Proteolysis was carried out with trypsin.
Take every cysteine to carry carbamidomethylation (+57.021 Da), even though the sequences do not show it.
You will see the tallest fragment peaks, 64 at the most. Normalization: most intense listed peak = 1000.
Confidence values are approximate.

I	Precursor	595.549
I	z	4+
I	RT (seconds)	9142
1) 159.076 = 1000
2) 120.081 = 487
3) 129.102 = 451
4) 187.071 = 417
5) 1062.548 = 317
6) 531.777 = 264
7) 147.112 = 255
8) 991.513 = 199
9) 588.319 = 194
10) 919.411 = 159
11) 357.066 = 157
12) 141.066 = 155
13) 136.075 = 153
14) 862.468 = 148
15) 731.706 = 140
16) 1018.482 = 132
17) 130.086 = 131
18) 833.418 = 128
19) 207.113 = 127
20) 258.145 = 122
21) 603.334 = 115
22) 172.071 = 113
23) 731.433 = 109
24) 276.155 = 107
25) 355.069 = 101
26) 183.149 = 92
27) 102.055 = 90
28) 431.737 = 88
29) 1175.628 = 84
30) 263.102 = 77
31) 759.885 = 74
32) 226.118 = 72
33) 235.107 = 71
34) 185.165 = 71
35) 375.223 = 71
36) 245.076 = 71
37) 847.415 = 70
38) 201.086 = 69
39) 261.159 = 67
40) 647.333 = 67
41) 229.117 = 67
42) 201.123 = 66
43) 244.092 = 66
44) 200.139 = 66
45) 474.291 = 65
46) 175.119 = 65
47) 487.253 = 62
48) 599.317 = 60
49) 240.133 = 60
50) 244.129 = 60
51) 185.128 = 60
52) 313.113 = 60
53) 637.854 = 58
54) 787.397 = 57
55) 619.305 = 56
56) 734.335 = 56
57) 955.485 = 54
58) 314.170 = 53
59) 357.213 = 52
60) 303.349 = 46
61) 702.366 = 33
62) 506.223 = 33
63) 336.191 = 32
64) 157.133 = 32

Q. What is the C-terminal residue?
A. K, that is, lysine.

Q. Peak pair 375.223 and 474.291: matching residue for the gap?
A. Taking the difference yields 99.068, in agreement with valine (V), residue mass 99.068.

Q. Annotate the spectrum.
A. {"147.112": "y1 +K", "276.155": "y2 +E", "375.223": "y3 +V", "474.291": "y4 +V", "603.334": "y5 +E", "731.433": "y6 +K", "862.468": "y7 +M", "431.737": "y7++", "991.513": "y8 +E", "1062.548": "y9 +A", "531.777": "y9++", "1175.628": "y10 +I", "588.319": "y10++", "637.854": "y11++ +V", "759.885": "y13++ +DE", "833.418": "y14++ +F", "731.706": "y19+++", "187.071": "b2 +DA", "244.092": "b3 +G", "129.102": "y1-H2O", "130.086": "y1-NH3", "258.145": "y2-H2O", "357.213": "y3-H2O", "487.253": "y8-H2O++", "159.076": "a2", "157.133": "internal-IA-CO", "172.071": "internal-GN", "185.128": "internal-IA", "201.086": "internal-AE", "201.123": "internal-LD-CO", "229.117": "internal-LD", "235.107": "internal-FD-CO", "244.129": "internal-DK", "245.076": "internal-DE", "263.102": "internal-FD", "314.170": "internal-IAE", "506.223": "internal-DKFD", "102.055": "immonium E", "120.081": "immonium F"}

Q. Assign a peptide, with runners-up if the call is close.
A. DAGNLDKFDEVIAEMKEVVEK
Confidence: confident

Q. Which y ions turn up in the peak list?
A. y1, y2, y3, y4, y5, y6, y7, y8, y9, y10, y11, y13, y14 and y19.

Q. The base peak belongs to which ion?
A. m/z 159.076: a2, the first 2 residues (DA), charge 1+, minus CO.

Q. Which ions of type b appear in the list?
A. b2 and b3.

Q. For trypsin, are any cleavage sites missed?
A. 2 missed: after K7 and K16.